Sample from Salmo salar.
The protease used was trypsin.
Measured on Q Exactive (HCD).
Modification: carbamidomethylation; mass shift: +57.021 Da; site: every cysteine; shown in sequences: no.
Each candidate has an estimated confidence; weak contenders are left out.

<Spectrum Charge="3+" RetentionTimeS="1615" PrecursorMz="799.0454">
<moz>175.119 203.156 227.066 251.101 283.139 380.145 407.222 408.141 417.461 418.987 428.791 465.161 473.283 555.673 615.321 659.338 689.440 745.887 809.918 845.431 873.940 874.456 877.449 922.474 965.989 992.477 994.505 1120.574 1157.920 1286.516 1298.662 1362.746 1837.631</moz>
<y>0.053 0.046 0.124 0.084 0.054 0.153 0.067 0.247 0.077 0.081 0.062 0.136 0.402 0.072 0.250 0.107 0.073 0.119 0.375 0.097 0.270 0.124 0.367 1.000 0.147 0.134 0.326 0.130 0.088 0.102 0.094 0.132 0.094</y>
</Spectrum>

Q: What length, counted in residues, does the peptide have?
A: Length: 25 residues.

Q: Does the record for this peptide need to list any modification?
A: Yes, list acetylation on the N-terminus.

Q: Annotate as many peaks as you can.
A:
175.12	y(1)+ +R
473.28	y(4)+ +AVQ
659.34	y(6)+ +AD
877.45	y(8)+ +AF
992.48	y(9)+ +D
1120.57	y(10)+ +K
745.89	y(15)++
809.92	y(17)++ +GA
845.43	y(18)++ +A
873.94	y(19)++ +G
922.47	y(20)++ +P
965.99	y(21)++ +S
994.51	y(22)++ +G
408.14	b(3)+ +[+42.0106]-SDY
465.16	b(4)+ +G
227.07	b(2)-H2O+
380.15	a(3)+
283.14	int. PGAG

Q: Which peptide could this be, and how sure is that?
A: [+42.0106]-SDYGSPGAGAGAGGKKDAFADAVQR
Match confidence: near certain, 99%
Not ruled out: none found

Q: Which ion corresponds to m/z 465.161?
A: It is b(4)+ at m/z 465.161: the first 4 residues (SDYG), charge 1+.

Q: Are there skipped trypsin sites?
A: The peptide has 2, after K15 and K16.